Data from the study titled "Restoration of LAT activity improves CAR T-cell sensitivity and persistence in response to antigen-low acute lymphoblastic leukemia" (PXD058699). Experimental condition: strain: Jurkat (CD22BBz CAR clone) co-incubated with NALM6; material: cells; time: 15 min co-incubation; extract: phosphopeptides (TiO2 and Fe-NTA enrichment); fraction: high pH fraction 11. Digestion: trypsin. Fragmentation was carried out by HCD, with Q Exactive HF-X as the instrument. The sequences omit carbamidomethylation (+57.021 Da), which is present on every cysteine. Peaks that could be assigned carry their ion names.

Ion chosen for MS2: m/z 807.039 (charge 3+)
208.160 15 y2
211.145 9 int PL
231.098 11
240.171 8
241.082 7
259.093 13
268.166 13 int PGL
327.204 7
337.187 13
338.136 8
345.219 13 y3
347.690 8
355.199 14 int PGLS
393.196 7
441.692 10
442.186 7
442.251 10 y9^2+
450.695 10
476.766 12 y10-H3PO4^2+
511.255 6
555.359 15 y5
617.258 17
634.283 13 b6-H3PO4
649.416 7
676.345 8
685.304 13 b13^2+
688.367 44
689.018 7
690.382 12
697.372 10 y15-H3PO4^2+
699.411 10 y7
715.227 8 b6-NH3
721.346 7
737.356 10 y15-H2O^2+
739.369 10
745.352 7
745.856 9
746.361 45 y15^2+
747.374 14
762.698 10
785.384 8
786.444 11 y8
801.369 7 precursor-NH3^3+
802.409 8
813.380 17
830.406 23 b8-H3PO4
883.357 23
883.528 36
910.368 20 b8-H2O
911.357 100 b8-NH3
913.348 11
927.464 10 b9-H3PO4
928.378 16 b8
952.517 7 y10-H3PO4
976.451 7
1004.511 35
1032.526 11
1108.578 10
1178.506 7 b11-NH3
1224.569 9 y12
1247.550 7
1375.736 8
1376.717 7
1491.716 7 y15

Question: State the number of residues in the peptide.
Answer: It contains 23 residues.

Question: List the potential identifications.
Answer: QGGR(+6.02)CS(+79.97)PVPGLSSS(+79.97)PSGSPLHGK(+4.03)
Chance of being right: 95%

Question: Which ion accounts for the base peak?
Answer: The peak at m/z 911.357 is b8-NH3: the first 8 residues (QGGRCSPV), charge 1+ after loss of ammonia.

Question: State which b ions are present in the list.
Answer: b8 and b13.